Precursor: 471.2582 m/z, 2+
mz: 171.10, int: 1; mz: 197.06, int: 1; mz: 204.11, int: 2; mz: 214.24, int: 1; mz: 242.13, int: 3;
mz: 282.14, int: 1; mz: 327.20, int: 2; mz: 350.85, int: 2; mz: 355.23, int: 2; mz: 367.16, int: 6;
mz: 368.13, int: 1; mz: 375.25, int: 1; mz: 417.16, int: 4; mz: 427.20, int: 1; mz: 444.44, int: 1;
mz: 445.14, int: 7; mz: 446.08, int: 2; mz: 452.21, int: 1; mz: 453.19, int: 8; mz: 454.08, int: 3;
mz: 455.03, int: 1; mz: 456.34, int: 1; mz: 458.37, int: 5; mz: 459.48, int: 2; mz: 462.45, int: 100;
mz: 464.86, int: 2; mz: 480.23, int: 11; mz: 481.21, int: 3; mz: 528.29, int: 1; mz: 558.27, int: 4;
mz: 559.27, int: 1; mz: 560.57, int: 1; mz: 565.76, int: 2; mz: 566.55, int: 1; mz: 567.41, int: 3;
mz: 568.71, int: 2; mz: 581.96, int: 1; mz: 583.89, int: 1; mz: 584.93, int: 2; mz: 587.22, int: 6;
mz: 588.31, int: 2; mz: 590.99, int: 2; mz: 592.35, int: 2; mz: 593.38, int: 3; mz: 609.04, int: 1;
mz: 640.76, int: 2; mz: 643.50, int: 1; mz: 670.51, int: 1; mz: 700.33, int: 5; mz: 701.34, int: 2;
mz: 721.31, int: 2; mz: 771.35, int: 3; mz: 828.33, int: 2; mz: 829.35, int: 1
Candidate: QLGYLYGK
Certainty: 99%
Formula: C45H68N10O12 | Precursor mass error: +0.0 ppm | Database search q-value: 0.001 | Source protein: SRCR domain-containing protein (CHLRE_01g042300v5, A0A2K3E7I0) | Location: 1299-1306 | Organism: Chlamydomonas reinhardtii | Residues whose order the peaks leave open: Q1-L2, G3-Y4, G7-K8
Assignments:
m/z 204.11: y2
m/z 367.16: y3
m/z 480.23: y4
m/z 700.33: y6
m/z 242.13: b2
m/z 445.14: b4-NH3
m/z 558.27: b5-NH3
m/z 721.31: b6-NH3
m/z 462.45: precursor-H2O^2+
m/z 368.13: y3 isotope
m/z 446.08: b4-NH3 isotope
m/z 481.21: y4 isotope
m/z 559.27: b5-NH3 isotope
m/z 701.34: y6 isotope

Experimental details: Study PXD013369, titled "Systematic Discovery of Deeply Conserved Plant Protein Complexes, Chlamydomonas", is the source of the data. Organism of origin: Chlamydomonas reinhardtii. Digest: trypsin. MS2 resolution: low (0.5 m/z tolerance).